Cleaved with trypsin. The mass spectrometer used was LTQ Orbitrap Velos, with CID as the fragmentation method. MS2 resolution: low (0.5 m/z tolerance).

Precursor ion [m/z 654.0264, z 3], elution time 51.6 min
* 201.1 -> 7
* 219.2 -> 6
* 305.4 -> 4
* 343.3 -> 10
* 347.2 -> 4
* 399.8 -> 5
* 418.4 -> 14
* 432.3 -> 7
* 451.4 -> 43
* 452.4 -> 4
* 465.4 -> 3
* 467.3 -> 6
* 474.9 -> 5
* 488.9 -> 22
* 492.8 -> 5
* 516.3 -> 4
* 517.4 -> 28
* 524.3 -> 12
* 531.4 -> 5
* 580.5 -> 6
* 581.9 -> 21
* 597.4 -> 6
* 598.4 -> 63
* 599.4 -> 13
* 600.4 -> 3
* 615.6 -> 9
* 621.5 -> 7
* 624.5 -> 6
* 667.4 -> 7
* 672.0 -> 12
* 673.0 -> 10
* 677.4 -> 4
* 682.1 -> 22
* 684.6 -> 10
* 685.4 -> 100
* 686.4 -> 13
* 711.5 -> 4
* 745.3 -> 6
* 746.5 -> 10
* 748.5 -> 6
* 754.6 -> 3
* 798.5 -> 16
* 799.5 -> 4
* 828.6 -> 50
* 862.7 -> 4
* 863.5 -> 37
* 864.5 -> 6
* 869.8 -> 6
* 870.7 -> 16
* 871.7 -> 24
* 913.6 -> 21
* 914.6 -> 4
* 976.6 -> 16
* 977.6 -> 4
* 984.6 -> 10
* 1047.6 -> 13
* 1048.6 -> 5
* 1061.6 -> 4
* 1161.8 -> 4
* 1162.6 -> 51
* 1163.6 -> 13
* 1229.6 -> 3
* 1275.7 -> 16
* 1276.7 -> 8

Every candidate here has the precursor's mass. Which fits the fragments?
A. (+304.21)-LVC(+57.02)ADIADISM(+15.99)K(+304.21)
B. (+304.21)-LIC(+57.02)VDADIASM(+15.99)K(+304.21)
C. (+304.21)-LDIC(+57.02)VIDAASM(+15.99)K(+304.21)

Option A: (+304.21)-LVC(+57.02)ADIADISM(+15.99)K(+304.21). Matched b and y ion counts: 18 for A, 11 for B and 6 for C.

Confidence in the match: 99%
Peak assignments:
451.4	y1
598.4	y2
685.4	y3
343.3	y3++
798.5	y4
399.8	y4++
913.6	y5
984.6	y6
492.8	y6++
418.4	b1
517.4	b2
677.4	b3
748.5	b4
863.5	b5
976.6	b6
488.9	b6++
1047.6	b7
524.3	b7++
1162.6	b8
581.9	b8++
1275.7	b9
682.1	b10++
667.4	y3-H2O
746.5	b11-H2O++
452.4	y1 M+1
599.4	y2 M+1
686.4	y3 M+1
799.5	y4 M+1
864.5	b5 M+1
914.6	y5 M+1
977.6	b6 M+1
1048.6	b7 M+1
1163.6	b8 M+1
1276.7	b9 M+1